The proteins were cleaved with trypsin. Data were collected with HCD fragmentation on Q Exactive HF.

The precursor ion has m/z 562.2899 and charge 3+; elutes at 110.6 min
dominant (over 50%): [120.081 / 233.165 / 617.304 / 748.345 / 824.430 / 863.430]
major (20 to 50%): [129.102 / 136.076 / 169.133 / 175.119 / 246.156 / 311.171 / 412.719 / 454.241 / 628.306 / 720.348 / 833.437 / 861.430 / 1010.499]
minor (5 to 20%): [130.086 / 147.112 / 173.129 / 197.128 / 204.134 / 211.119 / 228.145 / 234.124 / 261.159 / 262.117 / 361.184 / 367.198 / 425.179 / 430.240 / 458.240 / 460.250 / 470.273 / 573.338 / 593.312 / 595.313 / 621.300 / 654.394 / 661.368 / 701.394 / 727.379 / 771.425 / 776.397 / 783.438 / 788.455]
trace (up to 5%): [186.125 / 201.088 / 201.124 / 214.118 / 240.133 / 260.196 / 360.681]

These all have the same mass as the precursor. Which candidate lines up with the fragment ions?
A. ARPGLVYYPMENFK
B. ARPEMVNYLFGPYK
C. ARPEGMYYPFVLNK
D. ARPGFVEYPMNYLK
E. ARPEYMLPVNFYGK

Candidate E. In terms of matched b and y ions, the counts are 2 for A, 3 for B, 4 for C, 3 for D and 12 for E.

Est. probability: 99%
Peaks accounted for: 748.345 is b6+, 824.430 is y7+, 120.081 is imm. F, 617.304 is b5+, 720.348 is y12-H2O++, 129.102 is y1-H2O+, 136.076 is imm. Y, 169.133 is internal PV-CO, 412.719 is y7++, 454.241 is b4+, 833.437 is a7+, 628.306 is y5+, 311.171 is internal PVN, 861.430 is b7+, 197.128 is internal PV, 204.134 is y2+, 130.086 is y1-NH3+, 367.198 is y3+, 458.240 is internal PVNF, 147.112 is y1+, 727.379 is y6+, 262.117 is internal NF, 211.119 is b2-NH3+, 425.179 is internal NFY, 361.184 is internal VNF, 228.145 is b2+, 621.300 is internal PVNFY, 234.124 is internal NF-CO, 214.118 is internal VN, 186.125 is y2-H2O+
Probable co-eluting peptide: ARLELAEAHNTIHSLEAQLK, 4+, precursor 561.81. Ions: 260.196 is y2+, 470.273 is b4+, 654.394 is b6+, 783.438 is b7+, 788.455 is y7+